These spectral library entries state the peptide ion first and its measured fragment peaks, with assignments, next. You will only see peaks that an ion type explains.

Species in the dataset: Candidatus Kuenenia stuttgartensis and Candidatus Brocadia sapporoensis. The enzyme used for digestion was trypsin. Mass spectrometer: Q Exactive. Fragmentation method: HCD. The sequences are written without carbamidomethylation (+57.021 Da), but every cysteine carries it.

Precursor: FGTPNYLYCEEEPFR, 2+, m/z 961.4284
136.0762 <288> <immonium Y>
175.1196 <422> <y1+>
205.0986 <204> <b2+>
370.1729 <188> <int GTPN>
375.1688 <554> <int PNY>
402.2157 <139> <y3-NH3+>
419.2419 <401> <y3+>
488.2534 <148> <int PNYL>
548.2878 <151> <y4+>
677.3339 <156> <y5+>
806.3729 <147> <y6+>
966.4016 <482> <y7+>
1129.4653 <999> <y8+>
1242.5569 <539> <y9+>
1405.6189 <343> <y10+>
1519.6653 <154> <y11+>
1616.7107 <209> <y12+>
Posterior probability: 99%

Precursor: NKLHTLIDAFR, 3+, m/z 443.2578
110.0721 <544> <immonium H>
112.0879 <73> <immonium R-NH3>
120.0815 <999> <immonium F>
158.0929 <193> <y1-NH3+>
175.1198 <636> <y1+>
226.1193 <93> <b2-NH3+>
247.1478 <75> <b4++>
300.1564 <94> <int IDA>
322.1889 <114> <y2+>
393.2259 <494> <y3+>
477.7655 <103> <y8-H2O++>
508.2534 <623> <y4+>
607.3602 <489> <y10++>
621.3392 <350> <y5+>
734.4260 <145> <y6+>
835.4664 <121> <y7+>
Posterior probability: 99%